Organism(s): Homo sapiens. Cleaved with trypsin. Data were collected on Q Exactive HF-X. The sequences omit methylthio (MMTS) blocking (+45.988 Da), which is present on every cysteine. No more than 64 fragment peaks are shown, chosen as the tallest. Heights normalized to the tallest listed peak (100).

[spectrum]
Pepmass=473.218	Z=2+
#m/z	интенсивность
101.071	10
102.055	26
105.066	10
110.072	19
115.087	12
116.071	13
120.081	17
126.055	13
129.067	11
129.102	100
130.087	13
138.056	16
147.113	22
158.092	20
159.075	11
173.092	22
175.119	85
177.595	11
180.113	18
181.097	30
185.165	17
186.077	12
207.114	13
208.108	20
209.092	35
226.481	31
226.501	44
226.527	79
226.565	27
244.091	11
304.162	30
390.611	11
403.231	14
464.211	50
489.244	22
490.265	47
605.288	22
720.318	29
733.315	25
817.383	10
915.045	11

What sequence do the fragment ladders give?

Precursor at m/z 473.218 and 2+, hence neutral mass 944.421 Da.

y series | from C-terminus | start H2O + H+ (19.018):
y1 175.119: +156.101 = R
y2 304.162: +129.043 = E
y3 403.231: +99.069 = V
y4 490.265: +87.034 = S
y5 605.288: +115.023 = D
y6 720.318: +115.030 = D
y7 817.383: +97.065 = P
Remainder from the last y ion to MH+: 128.05 = Q

Calculated mass 944.420 Da; matched peptide QPDDSVER.

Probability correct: 99%
What each peak is: 101.071: a1; 102.055: immonium E; 158.092: y1-NH3; 175.119: y1; 208.108: b2-H2O; 209.092: b2-NH3; 304.162: y2; 403.231: y3; 464.211: prec-H2O++; 490.265: y4; 605.288: y5; 720.318: y6; 817.383: y7